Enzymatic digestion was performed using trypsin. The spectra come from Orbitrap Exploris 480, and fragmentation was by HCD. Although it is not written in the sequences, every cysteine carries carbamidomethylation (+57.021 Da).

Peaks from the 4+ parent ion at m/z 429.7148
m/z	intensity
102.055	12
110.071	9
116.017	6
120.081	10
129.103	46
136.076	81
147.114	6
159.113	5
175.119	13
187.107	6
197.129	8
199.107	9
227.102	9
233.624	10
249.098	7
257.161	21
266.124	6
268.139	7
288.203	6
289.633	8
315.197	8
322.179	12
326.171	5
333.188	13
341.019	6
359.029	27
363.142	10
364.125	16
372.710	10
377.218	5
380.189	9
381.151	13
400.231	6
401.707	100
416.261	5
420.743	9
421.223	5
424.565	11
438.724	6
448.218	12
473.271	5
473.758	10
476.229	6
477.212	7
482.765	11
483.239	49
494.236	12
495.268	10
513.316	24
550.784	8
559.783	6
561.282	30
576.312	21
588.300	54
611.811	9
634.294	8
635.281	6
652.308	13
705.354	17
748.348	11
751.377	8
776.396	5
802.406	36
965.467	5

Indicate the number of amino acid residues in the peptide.
15 residues.

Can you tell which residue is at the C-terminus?
R, arginine.

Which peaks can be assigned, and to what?
y1 +R (175.12); y3 +TG (333.19); y4 +D (448.22); y5 +K (576.31); y6 +E (705.35); y7 +P (802.41); y7²⁺ (401.71); y7³⁺ (268.14); y8 +Y (965.47); y8²⁺ (483.24); y10²⁺ +GV (561.28); y11²⁺ +T (611.81); b2 +QH (266.12); b3 +D (381.15); b4 +I (494.24); b6 +TG (652.31); b7 +V (751.38); b2-NH3 (249.10); b3-H2O (363.14); b3-NH3 (364.13); b4-H2O (476.23); b4-NH3 (477.21); b5-NH3²⁺ (289.63); b6-H2O (634.29); b6-NH3 (635.28); PE-CO internal (199.11); PE internal (227.10); imm(E) (102.06); imm(H) (110.07); imm(Y) (136.08)

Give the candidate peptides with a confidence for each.
QHDITGVYPEKDTGR
Estimated confidence: very high, 99%

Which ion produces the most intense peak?
It is y7²⁺ at m/z 401.707: the last 7 residues (PEKDTGR), charge 2+.

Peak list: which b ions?
b2, b3, b4, b6 and b7.

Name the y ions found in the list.
y1, y3, y4, y5, y6, y7, y8, y10 and y11.